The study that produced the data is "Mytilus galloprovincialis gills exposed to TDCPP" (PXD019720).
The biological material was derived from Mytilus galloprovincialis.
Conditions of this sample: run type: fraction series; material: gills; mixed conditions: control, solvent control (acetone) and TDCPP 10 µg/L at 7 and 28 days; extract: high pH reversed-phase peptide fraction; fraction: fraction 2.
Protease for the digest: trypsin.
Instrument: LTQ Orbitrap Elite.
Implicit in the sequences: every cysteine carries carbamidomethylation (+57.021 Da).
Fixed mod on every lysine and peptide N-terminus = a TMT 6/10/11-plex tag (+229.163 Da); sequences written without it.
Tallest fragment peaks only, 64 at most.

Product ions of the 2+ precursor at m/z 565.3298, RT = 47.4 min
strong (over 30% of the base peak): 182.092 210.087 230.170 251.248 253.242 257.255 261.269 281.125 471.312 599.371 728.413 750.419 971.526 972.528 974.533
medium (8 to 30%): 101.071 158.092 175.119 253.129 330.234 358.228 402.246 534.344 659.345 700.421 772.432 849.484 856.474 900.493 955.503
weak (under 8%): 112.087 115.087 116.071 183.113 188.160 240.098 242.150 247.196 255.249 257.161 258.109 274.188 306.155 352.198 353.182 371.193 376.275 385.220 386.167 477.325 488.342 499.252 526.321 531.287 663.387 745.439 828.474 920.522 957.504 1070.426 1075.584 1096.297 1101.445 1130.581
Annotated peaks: 101.071: imm Q, 112.087: imm R-NH3, 158.092: y1-NH3, 175.119: y1, 230.170: tag ion, 257.161: y2-NH3, 274.188: y2, 330.234: a1, 353.182: int(LQE-H2O), 358.228: b1, 371.193: int(LQE), 385.220: y3-NH3, 386.167: int(QEQ), 402.246: y3, 471.312: b2, 499.252: int(LQEQ), 531.287: y4, 599.371: b3, 659.345: y5, 700.421: a4, 728.413: b4, 772.432: y6, 828.474: a5, 856.474: b5
Assignment: QLQEQVR (0.98)
Mods: only the fixed ones
Elemental formula: C45[13C]4H85N14[15N]O15
Monoisotopic mass: 1128.6454 Da
Mass error: -0.3 ppm
Explained intensity: 29%
Cleavages seen: 6 of 6
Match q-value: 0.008
Order taken from the database: none